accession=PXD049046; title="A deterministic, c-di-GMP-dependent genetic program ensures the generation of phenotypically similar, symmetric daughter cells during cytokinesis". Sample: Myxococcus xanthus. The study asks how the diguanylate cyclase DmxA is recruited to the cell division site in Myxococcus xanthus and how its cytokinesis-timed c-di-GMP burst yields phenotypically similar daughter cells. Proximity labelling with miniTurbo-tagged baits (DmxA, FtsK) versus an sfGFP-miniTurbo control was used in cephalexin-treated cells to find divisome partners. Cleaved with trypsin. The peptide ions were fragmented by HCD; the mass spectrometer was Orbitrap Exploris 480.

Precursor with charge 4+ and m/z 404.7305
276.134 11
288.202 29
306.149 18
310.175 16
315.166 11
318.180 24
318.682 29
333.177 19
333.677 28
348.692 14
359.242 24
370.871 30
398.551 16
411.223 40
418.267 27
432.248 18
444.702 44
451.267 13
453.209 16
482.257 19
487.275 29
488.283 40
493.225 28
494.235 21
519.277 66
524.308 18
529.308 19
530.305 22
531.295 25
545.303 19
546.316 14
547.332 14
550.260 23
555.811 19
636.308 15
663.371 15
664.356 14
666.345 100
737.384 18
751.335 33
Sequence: LKNPSIATQHTLHR [very low]; or ALLNPQSLLSFVDAK [very low]
More than one sequence is compatible with the scan.
Measured neutral mass: 1614.893 Da
Fragment assignments under the best match:
276.134 11 ?
288.202 29 ?
306.149 18 ?
310.175 16 ?
315.166 11 ?
318.180 24 ?
318.682 29 ?
333.177 19 ?
333.677 28 ?
348.692 14 ?
359.242 24 ?
370.871 30 ?
398.551 16 ?
411.223 40 ?
418.267 27 ?
432.248 18 ?
444.702 44 ?
451.267 13 ?
453.209 16 ?
482.257 19 y8^2
487.275 29 ?
488.283 40 ?
493.225 28 ?
494.235 21 ?
519.277 66 ?
524.308 18 ?
529.308 19 ?
530.305 22 ?
531.295 25 ?
545.303 19 ?
546.316 14 ?
547.332 14 ?
550.260 23 ?
555.811 19 ?
636.308 15 ?
663.371 15 y5
664.356 14 ?
666.345 100 ?
737.384 18 ?
751.335 33 ?